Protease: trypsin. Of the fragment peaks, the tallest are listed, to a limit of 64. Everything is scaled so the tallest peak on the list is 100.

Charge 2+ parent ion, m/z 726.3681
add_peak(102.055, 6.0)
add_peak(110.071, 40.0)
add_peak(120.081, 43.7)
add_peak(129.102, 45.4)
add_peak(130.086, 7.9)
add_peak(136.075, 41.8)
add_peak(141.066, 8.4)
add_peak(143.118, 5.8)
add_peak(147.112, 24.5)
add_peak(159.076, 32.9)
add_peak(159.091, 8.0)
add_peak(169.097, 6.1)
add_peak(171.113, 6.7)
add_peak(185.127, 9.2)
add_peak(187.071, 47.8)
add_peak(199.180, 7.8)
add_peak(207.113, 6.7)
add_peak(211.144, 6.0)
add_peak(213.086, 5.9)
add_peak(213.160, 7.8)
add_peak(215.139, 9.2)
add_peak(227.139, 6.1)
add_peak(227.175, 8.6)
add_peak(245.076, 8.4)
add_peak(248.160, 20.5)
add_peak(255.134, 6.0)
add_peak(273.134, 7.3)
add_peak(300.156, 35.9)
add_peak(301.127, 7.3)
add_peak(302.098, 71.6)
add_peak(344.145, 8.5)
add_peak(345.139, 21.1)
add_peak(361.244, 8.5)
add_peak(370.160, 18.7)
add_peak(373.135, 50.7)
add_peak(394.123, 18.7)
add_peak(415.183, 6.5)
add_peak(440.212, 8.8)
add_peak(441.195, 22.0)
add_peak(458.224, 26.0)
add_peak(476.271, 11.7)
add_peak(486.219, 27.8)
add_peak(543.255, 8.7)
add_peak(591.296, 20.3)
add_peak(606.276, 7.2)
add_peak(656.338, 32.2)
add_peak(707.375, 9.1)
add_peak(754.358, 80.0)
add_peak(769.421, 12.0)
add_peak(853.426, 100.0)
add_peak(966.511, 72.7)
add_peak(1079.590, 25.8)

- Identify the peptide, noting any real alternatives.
  GEDALIVYDDLTK
Match confidence: 0.99

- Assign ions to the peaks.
  Imm-E at 102.06, y1-H2O at 129.10, y1-NH3 at 130.09, Imm-Y at 136.08, y1 at 147.11, a2 at 159.08, internal AL at 185.13, b2 at 187.07, internal LI-CO at 199.18, internal IV at 213.16, internal LT at 215.14, internal LI at 227.18, internal ED at 245.08, y2 at 248.16, internal DAL at 300.16, b3 at 302.10, internal DDL at 344.15, a4 at 345.14, y3 at 361.24, b4 at 373.14, internal YDD at 394.12, a5 at 458.22, y4 at 476.27, b5 at 486.22, y5 at 591.30, y6 at 754.36, y7 at 853.43, y8 at 966.51, y9 at 1079.59